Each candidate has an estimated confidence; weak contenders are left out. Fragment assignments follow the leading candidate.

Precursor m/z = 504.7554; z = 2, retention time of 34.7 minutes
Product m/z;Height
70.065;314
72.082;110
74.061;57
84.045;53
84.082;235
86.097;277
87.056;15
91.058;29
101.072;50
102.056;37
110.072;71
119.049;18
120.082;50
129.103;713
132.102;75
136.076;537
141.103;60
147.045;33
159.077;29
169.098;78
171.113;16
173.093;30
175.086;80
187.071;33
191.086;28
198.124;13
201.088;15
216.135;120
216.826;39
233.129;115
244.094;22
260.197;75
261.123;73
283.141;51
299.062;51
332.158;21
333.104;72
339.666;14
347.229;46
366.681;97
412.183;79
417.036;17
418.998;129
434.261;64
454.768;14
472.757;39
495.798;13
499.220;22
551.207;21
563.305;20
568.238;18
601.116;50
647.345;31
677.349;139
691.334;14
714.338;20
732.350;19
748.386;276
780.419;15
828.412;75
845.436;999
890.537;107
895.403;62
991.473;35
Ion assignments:
845.44 y8
136.08 imm. Y
70.07 imm. P
86.10 imm. L/I
748.39 y7
84.08 imm. K-NH3
677.35 y6
216.14 internal SK
233.13 a2
412.18 internal PANE
169.10 internal PA
132.10 y1
828.41 y8-NH3
260.20 y2
261.12 b2
434.26 y4
141.10 internal PA-CO
84.05 imm. E-H2O
283.14 internal PAN
347.23 y3
102.06 imm. E
244.09 internal NE
332.16 b3
563.31 y5
87.06 imm. N
198.12 internal SK-H2O
Best hit: YPANESSKL
Probability correct: 0.99
Monoisotopic mass: 1007.4924 Da; Bonds covered: 8 of 8; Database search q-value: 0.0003; Protein match: mRNA cap guanine-N(7) methyltransferase (RNMT, O43148); Species: Homo sapiens; Neutral mass: 1007.496 Da; Stretches of unproven order: none

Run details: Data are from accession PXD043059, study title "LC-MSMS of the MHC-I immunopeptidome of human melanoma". The sample was sourced from Homo sapiens. The study maps the MHC class I immunopeptidome of human melanoma to identify tumor antigens for immunotherapy. HLA class I-bound peptides were immunopurified and sequenced by LC-MS/MS, and the peptides were identified against sample-specific databases built from RNA-sequencing. The deposited runs come from several melanoma samples (cell lines or tumor tissues), each injected once or twice, with no treatment groups. The sample: extract: MHC class I immunoprecipitated peptides. The samples were not digested with a protease. The instrument was orbitrap.